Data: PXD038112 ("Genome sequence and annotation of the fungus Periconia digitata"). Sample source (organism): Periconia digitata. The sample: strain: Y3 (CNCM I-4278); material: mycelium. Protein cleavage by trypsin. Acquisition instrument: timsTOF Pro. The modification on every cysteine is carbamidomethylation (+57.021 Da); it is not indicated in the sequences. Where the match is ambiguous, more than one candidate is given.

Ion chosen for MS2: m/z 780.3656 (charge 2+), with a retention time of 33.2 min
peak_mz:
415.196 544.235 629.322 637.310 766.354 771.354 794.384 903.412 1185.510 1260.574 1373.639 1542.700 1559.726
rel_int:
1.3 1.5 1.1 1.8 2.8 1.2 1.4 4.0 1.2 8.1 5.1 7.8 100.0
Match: WLDEIHEFDIDK
Certainty: near certain
Chemical formula: C72H102N16O23
Calculated mass: 1558.7304 Da
Explained intensity: 94%
Bond coverage: 8 of 11
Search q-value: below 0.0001
Annotated peaks: 415.196 b3; 544.235 b4; 637.310 y5; 766.354 y6; 771.354 p-H2O++; 794.384 b6; 903.412 y7; 1185.510 b9; 1260.574 y10; 1373.639 y11; 1559.726 p